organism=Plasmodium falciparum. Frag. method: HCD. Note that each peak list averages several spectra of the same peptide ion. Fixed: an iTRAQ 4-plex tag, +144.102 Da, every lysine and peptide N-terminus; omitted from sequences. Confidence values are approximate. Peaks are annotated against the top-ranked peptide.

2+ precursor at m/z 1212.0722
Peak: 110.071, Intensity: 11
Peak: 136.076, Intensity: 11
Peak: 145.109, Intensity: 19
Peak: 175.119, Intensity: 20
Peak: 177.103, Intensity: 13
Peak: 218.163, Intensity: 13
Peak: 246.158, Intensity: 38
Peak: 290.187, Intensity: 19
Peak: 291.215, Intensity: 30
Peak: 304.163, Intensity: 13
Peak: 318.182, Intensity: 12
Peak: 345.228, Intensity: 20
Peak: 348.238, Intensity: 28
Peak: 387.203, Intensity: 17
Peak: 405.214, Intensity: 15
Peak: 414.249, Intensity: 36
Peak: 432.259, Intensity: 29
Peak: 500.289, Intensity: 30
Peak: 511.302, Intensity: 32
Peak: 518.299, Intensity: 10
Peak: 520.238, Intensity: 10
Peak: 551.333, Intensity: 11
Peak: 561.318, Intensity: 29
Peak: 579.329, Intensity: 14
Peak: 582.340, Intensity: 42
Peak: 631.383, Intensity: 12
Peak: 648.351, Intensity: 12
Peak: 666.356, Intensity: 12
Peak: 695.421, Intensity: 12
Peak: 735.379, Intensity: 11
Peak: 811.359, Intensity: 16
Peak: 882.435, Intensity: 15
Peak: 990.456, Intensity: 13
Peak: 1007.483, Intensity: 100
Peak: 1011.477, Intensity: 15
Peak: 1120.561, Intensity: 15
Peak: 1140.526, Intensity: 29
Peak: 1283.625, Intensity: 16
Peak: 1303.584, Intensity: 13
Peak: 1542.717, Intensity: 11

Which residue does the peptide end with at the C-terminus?
R, arginine.

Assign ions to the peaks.
y1 +R = 175.12 | y2 +E = 304.16 | y4 +SE = 520.24 | y6 +YQ = 811.36 | y8 +PV = 1007.48 | y9 +I = 1120.56 | y10 +Y = 1283.63 | b1 +T = 246.16 | b2 +V = 345.23 | b3 +S = 432.26 | b4 +F = 579.33 | b5 +S = 666.36 | b7 +SE = 882.44 | b8 +E = 1011.48 | b9 +E = 1140.53 | b10 +Y = 1303.58 | y8-NH3 = 990.46 | b3-H2O = 414.25 | b4-H2O = 561.32 | b5-H2O = 648.35 | b6-H2O = 735.38 | a1 = 218.16 | a4 = 551.33 | immonium Y = 136.08 | intact tag = 145.11

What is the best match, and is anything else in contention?
TVSFSSEEEYIPVYQSEER [almost certain]

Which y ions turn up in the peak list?
y1, y2, y4, y6, y8, y9 and y10.